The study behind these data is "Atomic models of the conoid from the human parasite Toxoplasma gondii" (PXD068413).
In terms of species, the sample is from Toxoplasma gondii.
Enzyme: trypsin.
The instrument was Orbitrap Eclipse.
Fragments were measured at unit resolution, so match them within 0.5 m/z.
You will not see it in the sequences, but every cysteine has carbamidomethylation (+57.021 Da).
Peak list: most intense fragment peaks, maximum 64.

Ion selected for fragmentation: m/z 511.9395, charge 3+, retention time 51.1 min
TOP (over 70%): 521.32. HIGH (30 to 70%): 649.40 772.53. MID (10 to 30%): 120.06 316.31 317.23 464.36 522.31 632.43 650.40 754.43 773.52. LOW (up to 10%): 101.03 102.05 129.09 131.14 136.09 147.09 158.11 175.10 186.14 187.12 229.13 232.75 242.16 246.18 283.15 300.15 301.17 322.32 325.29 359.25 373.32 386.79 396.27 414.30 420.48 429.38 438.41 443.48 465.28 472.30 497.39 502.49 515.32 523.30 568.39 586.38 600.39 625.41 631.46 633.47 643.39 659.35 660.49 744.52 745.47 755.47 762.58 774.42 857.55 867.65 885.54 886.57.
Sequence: DGKLTAGELQGFAAR, probability 0.99
Elemental formula: C66H108N20O22
Calculated mass: 1532.7947 Da
Intensity explained: 73%
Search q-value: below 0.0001
Neutral mass: 1532.797 Da
Residues whose order the peaks leave open: D1-L4
Annotation: 175.10 = y1 +R | 246.18 = y2 +A | 317.23 = y3 +A | 464.36 = y4 +F | 521.32 = y5 +G | 649.40 = y6 +Q | 762.58 = y7 +L | 414.30 = b4 | 515.32 = b5 +T | 586.38 = b6 +A | 643.39 = b7 +G | 322.32 = b7^2 | 772.53 = b8 +E | 386.79 = b8^2 | 885.54 = b9 +L | 443.48 = b9^2 | 158.11 = y1-17 | 229.13 = y2-17 | 632.43 = y6-17 | 283.15 = b3-18 | 396.27 = b4-18 | 568.39 = b6-18 | 625.41 = b7-18 | 754.43 = b8-18 | 120.06 = F immonium | 465.28 = y4+i | 522.31 = y5+i | 633.47 = y6-17+i | 650.40 = y6+i | 755.47 = b8-18+i | 773.52 = b8+i | 886.57 = b9+i